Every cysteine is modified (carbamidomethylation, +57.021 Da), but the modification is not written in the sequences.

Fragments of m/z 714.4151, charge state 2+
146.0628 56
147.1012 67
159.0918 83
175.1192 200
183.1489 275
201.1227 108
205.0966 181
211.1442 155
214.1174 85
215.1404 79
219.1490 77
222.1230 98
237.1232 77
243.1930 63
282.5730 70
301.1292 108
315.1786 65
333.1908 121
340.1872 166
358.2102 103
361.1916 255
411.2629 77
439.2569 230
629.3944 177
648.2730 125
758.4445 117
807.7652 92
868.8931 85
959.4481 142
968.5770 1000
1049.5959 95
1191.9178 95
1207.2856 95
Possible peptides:
* GVFGVPLEVIIER (prob. 0.90)
Chemical formula: C67H110N16O18; Calculated mass: 1426.8184 Da; Precursor error: -1.9 ppm; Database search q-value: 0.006; Neutral mass: 1426.816 Da
Annotation:
146.0628 56 <?>
147.1012 67 <?>
159.0918 83 <?>
175.1192 200 <y1>
183.1489 275 <?>
201.1227 108 <?>
205.0966 181 <?>
211.1442 155 <?>
214.1174 85 <?>
215.1404 79 <?>
219.1490 77 <?>
222.1230 98 <?>
237.1232 77 <?>
243.1930 63 <?>
282.5730 70 <?>
301.1292 108 <?>
315.1786 65 <?>
333.1908 121 <a4>
340.1872 166 <internal-PLE>
358.2102 103 <?>
361.1916 255 <b4>
411.2629 77 <?>
439.2569 230 <internal-VPLE>
629.3944 177 <y5>
648.2730 125 <?>
758.4445 117 <y6>
807.7652 92 <?>
868.8931 85 <?>
959.4481 142 <?>
968.5770 1000 <y8>
1049.5959 95 <?>
1191.9178 95 <?>
1207.2856 95 <?>

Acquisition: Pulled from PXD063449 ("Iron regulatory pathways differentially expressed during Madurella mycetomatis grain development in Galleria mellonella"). Taxonomy: Madurella mycetomatis. The sample: strain: MM55; material: mycelia; treatment: iron limitation; time: 7 days; medium: iron-deplete yeast nitrogen base with glucose and glutamine, pH 6.5; extract: SDS lysate, FASP tryptic digest. Protease for the digest: trypsin. Instrument = Q Exactive; fragmentation = HCD.